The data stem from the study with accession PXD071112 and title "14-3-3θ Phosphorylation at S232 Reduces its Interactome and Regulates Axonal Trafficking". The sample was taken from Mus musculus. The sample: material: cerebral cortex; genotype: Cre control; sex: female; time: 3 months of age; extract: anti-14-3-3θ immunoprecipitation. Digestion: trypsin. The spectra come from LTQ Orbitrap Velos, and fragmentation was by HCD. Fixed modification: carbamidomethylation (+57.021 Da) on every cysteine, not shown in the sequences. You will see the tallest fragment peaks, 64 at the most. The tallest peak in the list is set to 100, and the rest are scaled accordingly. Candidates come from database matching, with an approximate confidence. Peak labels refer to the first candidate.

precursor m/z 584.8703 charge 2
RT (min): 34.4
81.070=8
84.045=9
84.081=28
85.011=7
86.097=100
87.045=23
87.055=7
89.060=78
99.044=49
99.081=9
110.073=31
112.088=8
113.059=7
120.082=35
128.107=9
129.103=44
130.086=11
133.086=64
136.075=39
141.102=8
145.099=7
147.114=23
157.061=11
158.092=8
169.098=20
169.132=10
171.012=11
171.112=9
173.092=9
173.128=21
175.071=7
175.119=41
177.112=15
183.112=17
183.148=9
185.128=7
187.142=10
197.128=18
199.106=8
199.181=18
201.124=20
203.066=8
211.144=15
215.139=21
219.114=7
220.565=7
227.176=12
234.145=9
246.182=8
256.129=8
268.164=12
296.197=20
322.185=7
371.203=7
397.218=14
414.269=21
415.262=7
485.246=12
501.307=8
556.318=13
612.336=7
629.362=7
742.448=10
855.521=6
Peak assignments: 147.11 y1+ +K; 246.18 y2+ +V; 414.27 y4+ +PA; 501.31 y5+ +S; 629.36 y6+ +Q; 742.45 y7+ +L; 855.52 y8+ +L; 201.12 b2+ +VT; 129.10 y1-H2O+; 130.09 y1-NH3+; 612.34 y6-NH3+; 183.11 b2-H2O+; 296.20 b3-H2O+; 173.13 a2+; 256.13 int SPA; 268.16 int PAV; 84.05 immonium Q-NH3; 84.08 immonium K-NH3; 86.10 immonium L/I
Ranking:
1. VTLLLQSPAVK, probability 99%
Modified residues: none; Molecular formula: C54H97N13O15; Precursor mass error: +2.9 ppm; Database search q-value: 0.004; Source protein: E3 ubiquitin-protein ligase HECW1 (Hecw1, Q8K4P8); Neutral mass: 1167.726 Da; Residues whose order the peaks leave open: V1-T2, P8-A9